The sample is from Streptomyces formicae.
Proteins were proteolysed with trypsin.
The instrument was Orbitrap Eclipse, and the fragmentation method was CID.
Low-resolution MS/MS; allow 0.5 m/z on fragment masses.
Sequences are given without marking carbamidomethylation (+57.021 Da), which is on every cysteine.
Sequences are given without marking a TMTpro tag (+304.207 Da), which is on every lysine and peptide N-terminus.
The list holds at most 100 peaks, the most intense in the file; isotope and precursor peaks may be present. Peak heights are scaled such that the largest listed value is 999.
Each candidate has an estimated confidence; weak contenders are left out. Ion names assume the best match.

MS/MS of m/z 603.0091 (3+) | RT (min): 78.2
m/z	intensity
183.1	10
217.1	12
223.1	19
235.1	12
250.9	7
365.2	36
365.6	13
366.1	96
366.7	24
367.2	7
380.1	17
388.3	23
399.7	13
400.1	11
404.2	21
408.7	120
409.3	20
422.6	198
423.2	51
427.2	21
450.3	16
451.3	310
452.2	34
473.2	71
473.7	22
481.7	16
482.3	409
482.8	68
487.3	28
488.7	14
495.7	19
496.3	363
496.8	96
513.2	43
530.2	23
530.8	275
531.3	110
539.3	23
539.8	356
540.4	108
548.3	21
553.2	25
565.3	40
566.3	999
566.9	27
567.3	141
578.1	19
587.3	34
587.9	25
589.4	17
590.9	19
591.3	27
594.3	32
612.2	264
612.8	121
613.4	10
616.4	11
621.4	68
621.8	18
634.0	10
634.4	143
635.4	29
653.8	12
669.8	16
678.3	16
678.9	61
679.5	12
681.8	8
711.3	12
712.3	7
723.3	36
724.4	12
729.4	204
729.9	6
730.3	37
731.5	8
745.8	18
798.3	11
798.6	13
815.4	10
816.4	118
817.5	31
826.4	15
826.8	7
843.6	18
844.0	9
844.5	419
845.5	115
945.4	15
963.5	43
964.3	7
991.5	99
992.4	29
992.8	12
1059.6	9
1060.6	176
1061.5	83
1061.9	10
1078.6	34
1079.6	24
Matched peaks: 451.3 (y1 +K), 566.3 (y2 +D), 729.4 (y3 +Y), 365.2 (y3++), 816.4 (y4 +S), 408.7 (y4++), 963.5 (y5 +F), 482.3 (y5++), 587.3 (y7++ +PI), 404.2 (b1 +V), 634.4 (b3 +TE), 844.5 (b5 +PI), 422.6 (b5++), 991.5 (b6 +F), 496.3 (b6++), 1078.6 (b7 +S), 539.8 (b7++), 621.4 (b8++ +Y), 678.9 (b9++ +D), 548.3 (y2-H2O), 473.2 (y5-H2O++), 1060.6 (b7-H2O), 530.8 (b7-H2O++), 612.2 (b8-H2O++), 452.2 (y1 isotope), 635.4 (b3 isotope), 817.5 (y4 isotope), 845.5 (b5 isotope), 964.3 (y5 isotope), 992.4 (b6 isotope), 1061.5 (b7-H2O isotope), 1079.6 (b7 isotope)
Suggested sequence: VTEPIFSYDK - 99%
PTMs: only the fixed ones
Calculated mass: 1806.0060 Da
Precursor error: -0.3 ppm
Matched intensity: 74%
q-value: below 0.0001
Precursor neutral mass: 1806.005 Da
Residues the ladder does not order: T2-E3, P4-I5